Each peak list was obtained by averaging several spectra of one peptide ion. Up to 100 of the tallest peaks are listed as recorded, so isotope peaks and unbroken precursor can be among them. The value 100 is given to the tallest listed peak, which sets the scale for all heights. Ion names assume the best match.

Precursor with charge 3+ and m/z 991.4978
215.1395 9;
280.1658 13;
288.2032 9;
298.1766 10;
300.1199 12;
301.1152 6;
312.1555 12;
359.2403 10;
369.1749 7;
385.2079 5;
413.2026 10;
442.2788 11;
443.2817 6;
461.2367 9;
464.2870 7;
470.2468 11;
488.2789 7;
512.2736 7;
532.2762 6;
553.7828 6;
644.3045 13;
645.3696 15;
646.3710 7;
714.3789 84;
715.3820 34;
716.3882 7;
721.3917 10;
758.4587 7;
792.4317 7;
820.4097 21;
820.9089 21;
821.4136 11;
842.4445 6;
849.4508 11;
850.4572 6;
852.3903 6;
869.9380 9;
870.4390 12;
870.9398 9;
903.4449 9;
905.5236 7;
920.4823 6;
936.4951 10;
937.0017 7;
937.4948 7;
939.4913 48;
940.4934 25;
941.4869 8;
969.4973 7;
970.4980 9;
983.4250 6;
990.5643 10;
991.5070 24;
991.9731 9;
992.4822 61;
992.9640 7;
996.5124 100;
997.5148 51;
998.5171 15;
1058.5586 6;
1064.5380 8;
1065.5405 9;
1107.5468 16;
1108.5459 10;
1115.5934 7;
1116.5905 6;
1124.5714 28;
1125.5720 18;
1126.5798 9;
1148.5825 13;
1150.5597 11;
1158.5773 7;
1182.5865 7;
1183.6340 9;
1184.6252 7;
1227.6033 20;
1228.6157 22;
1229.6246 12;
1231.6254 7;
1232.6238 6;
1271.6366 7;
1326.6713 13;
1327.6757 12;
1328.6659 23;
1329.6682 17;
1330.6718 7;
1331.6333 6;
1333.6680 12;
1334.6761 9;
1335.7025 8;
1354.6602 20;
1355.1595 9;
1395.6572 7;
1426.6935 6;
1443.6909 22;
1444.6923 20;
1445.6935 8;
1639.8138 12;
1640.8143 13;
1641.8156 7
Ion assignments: y2 +IR 288.20; y3 +A 359.24; y4 +E 488.28; y6 +PE 714.38; y7 +Q 842.44; y8 +P 939.49; y8^2 470.25; y9 +G 996.51; y10 +Q 1124.57; y11 +F 1271.64; y12 +G 1328.67; y13 +D 1443.69; y15 +PV 1639.81; y15^2 820.41; b6 645.37; b7 +L 758.46; b8 +F 905.52; b10 +QN[Deamidated] 1148.58; b12 +GQ 1333.67; y7-NH3^2 413.20; y8-H2O^2 461.24; y10-NH3 1107.55; y10-H2O^2 553.78; b5-H2O 464.29; precursor^3 991.51; internal-PTV-H2O 280.17; internal-PTV 298.18; internal-QN[Deamidated]G 301.12; internal-PVD 312.16; internal-PVDG 369.17; internal-PVDGFQ 644.30; internal-PTVYLF 721.39; b6 isotope 646.37; y6 isotope 715.38; y6 2nd isotope 716.39; y15^2 isotope 820.91; y15^2 2nd isotope 821.41; y8 isotope 940.49; y8 2nd isotope 941.49; y9 isotope 997.51; y9 2nd isotope 998.52; y10-NH3 isotope 1108.55; y10 isotope 1125.57; y10 2nd isotope 1126.58; y12 isotope 1329.67; y12 2nd isotope 1330.67; b12 isotope 1334.68; y13 isotope 1444.69; y13 2nd isotope 1445.69; y15 isotope 1640.81; y15 2nd isotope 1641.82
Shortlist:
1. AIPTVYLFQN[Deamidated]GQPVDGFQGPQPEEAIR: likely, 80%
2. AIPTVYLFQNGQ[Deamidated]PVDGFQGPQPEEAIR: long shot, 10%
3. AIPTVYLFQ[Deamidated]NGQPVDGFQGPQPEEAIR: long shot, 5%
Positional isomers that this scan does not fully resolve.
From protein: Chaperedoxin (cnoX, P77395); Protein positions: 77-103

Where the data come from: The biological source of the sample is Escherichia coli. Fragmentation | HCD.